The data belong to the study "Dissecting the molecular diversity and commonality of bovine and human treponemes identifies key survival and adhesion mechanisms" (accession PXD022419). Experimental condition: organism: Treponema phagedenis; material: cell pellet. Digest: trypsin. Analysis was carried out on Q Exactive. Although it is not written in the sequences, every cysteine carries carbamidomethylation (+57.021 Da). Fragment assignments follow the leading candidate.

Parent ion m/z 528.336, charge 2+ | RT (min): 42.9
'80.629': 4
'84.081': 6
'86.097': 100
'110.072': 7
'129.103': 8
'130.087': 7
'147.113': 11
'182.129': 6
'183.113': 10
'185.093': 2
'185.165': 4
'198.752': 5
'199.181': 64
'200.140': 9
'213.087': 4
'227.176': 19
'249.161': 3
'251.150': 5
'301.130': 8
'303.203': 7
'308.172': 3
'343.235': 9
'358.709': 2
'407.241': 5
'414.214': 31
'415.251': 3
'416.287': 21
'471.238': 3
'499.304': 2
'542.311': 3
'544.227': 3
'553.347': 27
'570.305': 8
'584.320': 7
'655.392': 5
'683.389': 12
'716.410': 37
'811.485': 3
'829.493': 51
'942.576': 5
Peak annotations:
| m/z | ion |
|---|---|
| 147.113 | y1 |
| 303.203 | y3 |
| 416.287 | y4 |
| 553.347 | y5 |
| 716.410 | y6 |
| 358.709 | y6++ |
| 829.493 | y7 |
| 415.251 | y7++ |
| 942.576 | y8 |
| 227.176 | b2 |
| 129.103 | y1-H2O |
| 130.087 | y1-NH3 |
| 199.181 | a2 |
| 251.150 | internal HL |
| 301.130 | internal YH |
| 308.172 | internal HLG |
| 407.241 | internal HLGV |
| 414.214 | internal IYH |
| 471.238 | internal YHLG |
| 84.081 | imm K-NH3 |
| 86.097 | imm L/I |
| 110.072 | imm H |
Proposed sequence: LIIYHLGVK
Assignment confidence: 99%
Modified residues: none
Molecular formula: C52H86N12O11
Intensity explained: 81%
Source protein: Elongation factor Ts (tsf, A0A0B7GS02)
Location: 271-279
Precursor neutral mass: 1054.657 Da
Order not shown by the fragments: G7-V8